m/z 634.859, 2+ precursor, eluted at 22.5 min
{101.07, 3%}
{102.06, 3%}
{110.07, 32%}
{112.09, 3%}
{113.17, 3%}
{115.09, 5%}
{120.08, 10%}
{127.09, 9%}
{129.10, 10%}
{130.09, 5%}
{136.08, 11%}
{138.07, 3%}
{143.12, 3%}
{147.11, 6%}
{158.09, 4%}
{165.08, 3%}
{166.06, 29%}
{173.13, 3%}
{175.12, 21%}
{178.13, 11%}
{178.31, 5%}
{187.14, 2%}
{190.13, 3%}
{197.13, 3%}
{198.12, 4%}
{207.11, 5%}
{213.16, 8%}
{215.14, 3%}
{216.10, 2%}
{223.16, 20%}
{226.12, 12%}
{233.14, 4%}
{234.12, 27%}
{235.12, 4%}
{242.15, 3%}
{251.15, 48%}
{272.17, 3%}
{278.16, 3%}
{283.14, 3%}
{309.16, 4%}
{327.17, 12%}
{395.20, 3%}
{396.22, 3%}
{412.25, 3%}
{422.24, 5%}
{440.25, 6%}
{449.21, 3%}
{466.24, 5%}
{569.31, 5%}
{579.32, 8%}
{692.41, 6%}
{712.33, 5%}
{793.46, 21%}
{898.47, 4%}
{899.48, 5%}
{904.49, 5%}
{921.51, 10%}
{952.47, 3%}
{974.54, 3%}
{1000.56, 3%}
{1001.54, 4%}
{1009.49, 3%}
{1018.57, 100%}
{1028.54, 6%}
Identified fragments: 175.12 -> y1 | 395.20 -> y3 | 466.24 -> y4 | 579.32 -> y5 | 692.41 -> y6 | 793.46 -> y7 | 921.51 -> y8 | 1018.57 -> y9 | 251.15 -> b2 | 158.09 -> y1-NH3 | 449.21 -> y4-NH3 | 904.49 -> y8-NH3 | 1000.56 -> y9-H2O | 1001.54 -> y9-NH3 | 569.31 -> y10-H2O^2+ | 233.14 -> b2-H2O | 223.16 -> a2 | 187.14 -> int(TI-CO) | 197.13 -> int(TI-H2O) | 198.12 -> int(PQ-CO) | 215.14 -> int(TI) | 226.12 -> int(PQ) | 235.12 -> int(HP) | 242.15 -> int(IAG) | 309.16 -> int(PQT-H2O) | 327.17 -> int(PQT) | 440.25 -> int(PQTI) | 101.07 -> imm. Q | 110.07 -> imm. H | 112.09 -> imm. R-NH3 | 136.08 -> imm. Y
Sequences that fit:
1) LHPQTIIAGYR [0.99]
Modifications: none | Formula: C58H93N17O15 | Share of listed intensity explained: 65% | Protein match: T-complex protein 1 subunit beta (O3P69_019306, A0AAW0SX82) | Species: Scylla paramamosain | Residues the ladder does not order: L1-H2, G9-Y10

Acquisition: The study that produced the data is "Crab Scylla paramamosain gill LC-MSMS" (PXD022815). The sample was sourced from Scylla paramamosain. The peptides result from digestion with trypsin. The fragmentation method was HCD, and the measurements were made on Orbitrap Fusion Lumos.